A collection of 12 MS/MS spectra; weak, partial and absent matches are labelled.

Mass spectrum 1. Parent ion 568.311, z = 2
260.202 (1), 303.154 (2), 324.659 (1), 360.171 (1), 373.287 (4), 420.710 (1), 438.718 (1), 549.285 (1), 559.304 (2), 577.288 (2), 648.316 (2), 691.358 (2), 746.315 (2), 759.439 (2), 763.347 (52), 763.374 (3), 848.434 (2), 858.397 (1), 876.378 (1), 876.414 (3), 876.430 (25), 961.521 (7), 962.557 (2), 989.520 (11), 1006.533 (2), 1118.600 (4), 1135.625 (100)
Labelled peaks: 260.202 y2 +IK, 373.287 y3 +L, 759.439 y7, 577.288 b4, 648.316 b5 +A, 324.659 b5++, 763.347 b6 +D, 876.414 b7 +L, 438.718 b7++, 989.520 b8 +I, 360.171 b2-NH3, 746.315 b6-NH3, 549.285 a4, 848.434 a7, 961.521 a8, 559.304 precursor-H2O++, 1135.625 precursor
Potential peptides:
#1 (+57.02)-YREAADLIK, probability 60%
#2 something else, probability 40%

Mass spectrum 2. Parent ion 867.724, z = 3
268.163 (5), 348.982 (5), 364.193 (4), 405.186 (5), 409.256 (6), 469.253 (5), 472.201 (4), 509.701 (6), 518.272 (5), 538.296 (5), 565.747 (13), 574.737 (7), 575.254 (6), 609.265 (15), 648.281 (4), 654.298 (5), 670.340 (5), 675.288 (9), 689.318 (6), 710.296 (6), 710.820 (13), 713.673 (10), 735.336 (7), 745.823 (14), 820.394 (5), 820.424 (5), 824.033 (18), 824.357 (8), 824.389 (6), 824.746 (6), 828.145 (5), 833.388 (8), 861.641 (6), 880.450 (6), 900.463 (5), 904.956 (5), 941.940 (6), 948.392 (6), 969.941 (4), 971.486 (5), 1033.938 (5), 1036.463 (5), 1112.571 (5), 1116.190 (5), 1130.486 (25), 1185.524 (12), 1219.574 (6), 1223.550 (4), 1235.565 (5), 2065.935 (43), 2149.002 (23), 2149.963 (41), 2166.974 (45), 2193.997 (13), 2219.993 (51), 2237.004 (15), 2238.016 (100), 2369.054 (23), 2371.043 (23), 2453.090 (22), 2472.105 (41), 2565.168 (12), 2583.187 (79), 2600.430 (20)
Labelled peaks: no ion series assigned
Potential peptides: unidentified

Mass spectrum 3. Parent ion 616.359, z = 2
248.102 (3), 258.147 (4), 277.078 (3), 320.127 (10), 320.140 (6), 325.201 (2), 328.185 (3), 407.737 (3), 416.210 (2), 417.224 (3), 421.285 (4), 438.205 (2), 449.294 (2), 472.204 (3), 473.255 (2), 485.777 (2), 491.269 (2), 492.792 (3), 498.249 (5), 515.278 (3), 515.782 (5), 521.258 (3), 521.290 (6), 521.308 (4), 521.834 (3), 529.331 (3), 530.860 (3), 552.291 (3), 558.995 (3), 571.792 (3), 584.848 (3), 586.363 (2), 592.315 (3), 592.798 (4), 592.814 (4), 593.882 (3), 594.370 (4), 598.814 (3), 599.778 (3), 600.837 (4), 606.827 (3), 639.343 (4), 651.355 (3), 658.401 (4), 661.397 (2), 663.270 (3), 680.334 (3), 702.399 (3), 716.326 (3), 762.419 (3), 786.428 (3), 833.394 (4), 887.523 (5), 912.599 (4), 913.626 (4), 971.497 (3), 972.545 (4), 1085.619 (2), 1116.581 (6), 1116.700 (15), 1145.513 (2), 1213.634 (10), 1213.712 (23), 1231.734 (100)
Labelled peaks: 912.599 y7, 1116.700 y9 +GF, 320.127 b3 +DGF, 702.399 b6 +IIR, 887.523 b7 +K(+57.02), 492.792 b8++ +P, 1085.619 b9 +T, 521.834 y8-NH3++, 1231.734 precursor
Potential peptides:
#1 DGFIIRK(+57.02)PTK, probability 40%
#2 something else, probability 60%

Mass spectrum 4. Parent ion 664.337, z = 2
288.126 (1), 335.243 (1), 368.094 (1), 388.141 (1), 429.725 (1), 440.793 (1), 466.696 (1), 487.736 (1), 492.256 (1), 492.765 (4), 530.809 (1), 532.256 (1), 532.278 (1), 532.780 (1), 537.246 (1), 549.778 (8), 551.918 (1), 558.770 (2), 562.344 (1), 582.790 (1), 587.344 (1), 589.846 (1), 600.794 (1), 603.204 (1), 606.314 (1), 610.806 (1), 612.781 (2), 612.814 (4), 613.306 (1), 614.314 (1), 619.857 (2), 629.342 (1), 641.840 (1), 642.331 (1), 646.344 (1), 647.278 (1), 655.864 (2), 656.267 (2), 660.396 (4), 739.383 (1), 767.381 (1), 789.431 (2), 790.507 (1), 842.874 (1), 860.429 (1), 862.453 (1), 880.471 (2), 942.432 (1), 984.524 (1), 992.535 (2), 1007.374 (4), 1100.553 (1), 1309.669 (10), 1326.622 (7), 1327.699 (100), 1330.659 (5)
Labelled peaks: 660.396 y5, 789.431 y6 +E, 492.256 y7++ +H(+57.02), 549.778 y8++ +D, 767.381 b6, 880.471 b7 +L, 862.453 b7-H2O, 739.383 a6, 1327.699 precursor
Potential peptides:
#1 TKDH(+57.02)EVLIC(+57.02)R, probability 35%
#2 something else, probability 65%

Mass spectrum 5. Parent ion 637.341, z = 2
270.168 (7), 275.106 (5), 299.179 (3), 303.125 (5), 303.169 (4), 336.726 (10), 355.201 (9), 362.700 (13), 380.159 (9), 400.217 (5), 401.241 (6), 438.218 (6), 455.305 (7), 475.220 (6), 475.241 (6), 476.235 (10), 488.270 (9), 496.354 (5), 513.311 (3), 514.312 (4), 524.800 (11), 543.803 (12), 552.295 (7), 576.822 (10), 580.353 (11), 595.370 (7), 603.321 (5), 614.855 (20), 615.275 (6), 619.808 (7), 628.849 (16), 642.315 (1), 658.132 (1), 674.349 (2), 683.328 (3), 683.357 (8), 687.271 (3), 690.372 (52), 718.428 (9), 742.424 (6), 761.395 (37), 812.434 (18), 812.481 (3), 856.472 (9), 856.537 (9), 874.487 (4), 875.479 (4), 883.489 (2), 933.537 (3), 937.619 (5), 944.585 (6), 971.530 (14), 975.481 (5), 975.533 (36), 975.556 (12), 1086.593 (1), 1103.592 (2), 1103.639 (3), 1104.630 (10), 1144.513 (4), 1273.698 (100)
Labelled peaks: 475.220 y4, 603.321 y5 +K, 690.372 y6 +S, 761.395 y7 +A, 874.487 y8 +L, 975.533 y9 +T, 488.270 y9++, 1103.592 y10 +Q, 552.295 y10++, 299.179 b2 +(+57.02)-IQ, 400.217 b3 +T, 513.311 b4 +L, 856.472 b8, 971.530 b9 +D, 628.849 precursor-NH3++, 1273.698 precursor
Potential peptides:
#1 (+57.02)-IQTLASKGDQR, probability 70%
#2 something else, probability 30%

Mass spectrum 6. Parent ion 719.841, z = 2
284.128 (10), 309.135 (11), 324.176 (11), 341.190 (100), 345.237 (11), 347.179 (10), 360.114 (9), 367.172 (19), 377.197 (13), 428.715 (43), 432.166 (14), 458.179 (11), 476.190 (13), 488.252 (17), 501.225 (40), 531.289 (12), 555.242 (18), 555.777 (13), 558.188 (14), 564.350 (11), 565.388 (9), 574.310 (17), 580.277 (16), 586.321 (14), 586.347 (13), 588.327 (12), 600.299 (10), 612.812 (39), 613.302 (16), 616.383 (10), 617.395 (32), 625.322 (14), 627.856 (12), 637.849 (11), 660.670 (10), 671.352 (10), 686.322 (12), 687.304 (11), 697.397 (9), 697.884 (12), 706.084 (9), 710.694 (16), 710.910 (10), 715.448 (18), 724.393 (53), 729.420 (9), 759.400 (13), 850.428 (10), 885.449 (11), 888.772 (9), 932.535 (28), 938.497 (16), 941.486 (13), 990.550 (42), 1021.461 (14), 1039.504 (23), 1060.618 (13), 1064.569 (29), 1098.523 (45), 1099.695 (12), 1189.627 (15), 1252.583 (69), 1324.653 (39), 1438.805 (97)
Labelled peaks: 341.190 y4, 501.225 y5 +C(+57.02), 600.299 y6 +V, 850.428 y8 +LH, 1064.569 y10 +TI, 612.812 y11++ +C(+57.02), 476.190 b4, 938.497 b8, 1098.523 b9 +C(+57.02), 1252.583 b11 +PG, 458.179 b4-H2O
Potential peptides:
#1 DVC(+57.02)TILHVC(+57.02)PGPA, probability 85%
#2 something else, probability 15%
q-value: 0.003; Stretches of unproven order: D1-V2, L6-H7, P10-G11, P12-A13

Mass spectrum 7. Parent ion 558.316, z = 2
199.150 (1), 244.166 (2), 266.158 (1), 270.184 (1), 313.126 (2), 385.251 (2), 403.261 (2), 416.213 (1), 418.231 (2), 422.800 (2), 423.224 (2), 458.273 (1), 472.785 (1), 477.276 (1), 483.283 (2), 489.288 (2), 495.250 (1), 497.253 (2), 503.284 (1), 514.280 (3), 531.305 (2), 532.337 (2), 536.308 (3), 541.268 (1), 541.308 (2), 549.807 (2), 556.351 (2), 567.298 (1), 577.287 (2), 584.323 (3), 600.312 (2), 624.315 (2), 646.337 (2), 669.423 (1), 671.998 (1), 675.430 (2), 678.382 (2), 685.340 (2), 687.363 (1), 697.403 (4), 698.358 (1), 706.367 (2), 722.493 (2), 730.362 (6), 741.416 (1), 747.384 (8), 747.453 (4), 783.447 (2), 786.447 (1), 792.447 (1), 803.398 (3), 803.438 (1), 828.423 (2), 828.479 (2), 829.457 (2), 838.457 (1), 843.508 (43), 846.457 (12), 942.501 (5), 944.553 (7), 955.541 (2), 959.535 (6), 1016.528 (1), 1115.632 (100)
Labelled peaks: 531.305 y4, 266.158 y4++, 646.337 y5 +D, 747.384 y6 +T, 846.457 y7 +V, 959.535 y8 +L, 270.184 b2 +(+57.02)-VL, 514.280 y4-NH3, 730.362 y6-NH3, 942.501 y8-NH3, 549.807 precursor-NH3++, 1115.632 precursor
Potential peptides:
#1 (+57.02)-VLVTDEARR, probability 70%
#2 something else, probability 30%

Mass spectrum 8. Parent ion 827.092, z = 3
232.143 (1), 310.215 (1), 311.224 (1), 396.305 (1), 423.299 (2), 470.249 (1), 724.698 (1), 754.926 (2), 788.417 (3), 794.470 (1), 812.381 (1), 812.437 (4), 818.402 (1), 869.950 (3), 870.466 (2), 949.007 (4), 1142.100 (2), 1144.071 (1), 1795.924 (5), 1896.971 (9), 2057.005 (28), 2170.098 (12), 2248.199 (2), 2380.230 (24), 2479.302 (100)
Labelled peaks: 232.143 y2 +GR, 754.926 y13++, 812.437 y14++ +D, 869.950 y15++ +N(+0.98), 1795.924 y16 +G, 1896.971 y17 +T, 2057.005 y18 +C(+57.02), 2170.098 y19 +I, 1142.100 y20++ +I, 2380.230 y21 +P, 310.215 b3 +VPI, 423.299 b4 +I, 2479.302 precursor
Potential peptides:
#1 VPIIC(+57.02)TGN(+0.98)DFSTLYAPLIRDGR, probability 90%
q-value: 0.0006; Stretches of unproven order: F10-D20, G21-R22

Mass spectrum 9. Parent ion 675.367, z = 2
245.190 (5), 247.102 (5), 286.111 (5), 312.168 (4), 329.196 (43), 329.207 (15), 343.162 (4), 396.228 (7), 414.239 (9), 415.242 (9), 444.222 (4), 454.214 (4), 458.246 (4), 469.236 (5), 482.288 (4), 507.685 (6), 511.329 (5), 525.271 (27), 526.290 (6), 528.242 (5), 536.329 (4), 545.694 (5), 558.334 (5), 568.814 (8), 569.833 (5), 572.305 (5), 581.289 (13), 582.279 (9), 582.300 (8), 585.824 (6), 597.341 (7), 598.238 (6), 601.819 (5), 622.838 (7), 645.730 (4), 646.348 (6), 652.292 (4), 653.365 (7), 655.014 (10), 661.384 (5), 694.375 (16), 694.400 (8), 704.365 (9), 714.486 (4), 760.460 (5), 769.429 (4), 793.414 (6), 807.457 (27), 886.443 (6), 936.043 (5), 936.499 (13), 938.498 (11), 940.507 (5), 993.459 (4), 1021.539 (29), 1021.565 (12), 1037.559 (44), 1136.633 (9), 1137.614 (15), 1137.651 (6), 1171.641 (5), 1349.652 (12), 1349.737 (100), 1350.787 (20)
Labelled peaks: 329.196 y3 +PGR, 444.222 y4 +D, 581.289 y5 +H, 694.375 y6 +I, 807.457 y7 +I, 936.499 y8 +E, 1037.559 y9 +T, 1136.633 y10 +V, 568.814 y10++, 414.239 b4, 1021.539 b9, 312.168 y3-NH3, 396.228 b4-H2O, 525.271 b5-H2O, 1349.737 precursor
Potential peptides:
#1 (+57.02)-GVVTEIIHDPGR, probability 70%
#2 something else, probability 30%

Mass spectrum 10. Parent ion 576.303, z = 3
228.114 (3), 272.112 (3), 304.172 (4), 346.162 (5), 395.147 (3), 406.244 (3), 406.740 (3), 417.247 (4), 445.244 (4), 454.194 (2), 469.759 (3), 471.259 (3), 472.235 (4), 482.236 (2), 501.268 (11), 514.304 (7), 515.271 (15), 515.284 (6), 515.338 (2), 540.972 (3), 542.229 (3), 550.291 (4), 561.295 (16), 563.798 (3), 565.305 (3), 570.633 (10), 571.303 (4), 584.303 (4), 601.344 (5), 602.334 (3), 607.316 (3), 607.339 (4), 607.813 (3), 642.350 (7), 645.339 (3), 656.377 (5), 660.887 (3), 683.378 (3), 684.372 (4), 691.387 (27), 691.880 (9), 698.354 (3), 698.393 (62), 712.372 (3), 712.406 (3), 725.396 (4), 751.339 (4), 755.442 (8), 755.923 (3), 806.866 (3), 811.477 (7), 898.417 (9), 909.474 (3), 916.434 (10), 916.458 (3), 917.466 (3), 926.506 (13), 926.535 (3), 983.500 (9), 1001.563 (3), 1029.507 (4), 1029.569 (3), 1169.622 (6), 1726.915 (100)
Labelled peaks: 417.247 y3 +IER, 514.304 y4 +P, 601.344 y5 +S, 698.393 y6 +P, 811.477 y7 +L, 406.244 y7++, 926.506 y8 +D, 691.387 y12++, 755.442 y13++ +K, 346.162 b2 +(+57.02)-C(+57.02)K, 916.434 b7, 1029.507 b8 +L, 515.271 b8++, 563.798 b9++ +P, 607.316 b10++ +S, 712.372 b12++ +PI, 584.303 y5-NH3, 909.474 y8-NH3, 542.229 b4-NH3, 898.417 b7-H2O, 570.633 precursor-NH3+++, 1726.915 precursor, 471.259 int(NKDL), 607.813 b10++ isotope
Potential peptides:
#1 (+57.02)-C(+57.02)KVNNKDLPSPIER, probability 60%
#2 C(+57.02)K(+57.02)VNNKDLPSPIER, probability 15%
#3 something else, probability 25%
The peaks do not settle the modification site.

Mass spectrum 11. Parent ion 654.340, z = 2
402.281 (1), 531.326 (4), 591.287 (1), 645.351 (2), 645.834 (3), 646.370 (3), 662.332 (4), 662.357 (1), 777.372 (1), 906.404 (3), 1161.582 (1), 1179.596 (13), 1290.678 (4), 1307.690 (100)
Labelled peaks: 402.281 y3 +VRK, 531.326 y4 +E, 1179.596 y9, 662.332 b5, 777.372 b6 +D, 906.404 b7 +E, 1161.582 b9 +VR, 645.834 precursor-NH3++
Potential peptides:
#1 (+57.02)-ARVYDDEVRK, probability 60%
#2 ARVYD(+57.02)DEVRK, probability 20%
#3 something else, probability 20%
The peaks do not settle the modification site.

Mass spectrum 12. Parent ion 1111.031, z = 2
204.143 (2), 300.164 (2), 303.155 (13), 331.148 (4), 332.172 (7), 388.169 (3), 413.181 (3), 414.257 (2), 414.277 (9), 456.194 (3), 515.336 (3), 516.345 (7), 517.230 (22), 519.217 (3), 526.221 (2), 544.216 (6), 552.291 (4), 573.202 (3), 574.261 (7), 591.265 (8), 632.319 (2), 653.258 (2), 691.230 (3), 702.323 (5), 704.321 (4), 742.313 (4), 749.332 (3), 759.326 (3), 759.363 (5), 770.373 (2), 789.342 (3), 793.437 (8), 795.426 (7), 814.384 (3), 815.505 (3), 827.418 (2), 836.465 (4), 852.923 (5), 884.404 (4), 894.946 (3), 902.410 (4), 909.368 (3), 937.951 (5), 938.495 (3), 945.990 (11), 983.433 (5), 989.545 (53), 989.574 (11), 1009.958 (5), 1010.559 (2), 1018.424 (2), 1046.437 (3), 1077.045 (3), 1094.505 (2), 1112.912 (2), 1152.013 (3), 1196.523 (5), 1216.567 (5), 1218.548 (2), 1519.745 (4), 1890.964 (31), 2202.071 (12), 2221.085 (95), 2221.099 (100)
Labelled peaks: 414.277 y4, 515.336 y5 +T, 989.545 y9, 852.923 y17++, 1890.964 y18 +W, 945.990 y18++, 331.148 b2 +(+57.02)-C(+57.02)I, 517.230 b3 +W, 574.261 b4 +G, 702.323 b5 +Q, 759.326 b6 +G, 1018.424 b9 +DGS, 742.313 b6-NH3, 303.155 a2, 2221.085 precursor
Potential peptides:
#1 (+57.02)-C(+57.02)IWGQGDGSTIPVYDTPIGK, probability 40%
#2 something else, probability 60%

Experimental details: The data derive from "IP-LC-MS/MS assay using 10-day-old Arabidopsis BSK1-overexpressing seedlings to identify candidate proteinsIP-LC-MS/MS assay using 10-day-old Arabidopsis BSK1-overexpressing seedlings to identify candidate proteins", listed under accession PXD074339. The biological source of the sample is Arabidopsis thaliana. Experimental condition: material: seedlings; time: 10 days; extract: anti-GFP immunoprecipitation. Digestion protease: trypsin. Fragment spectra were generated by CID and measured on timsTOF Pro.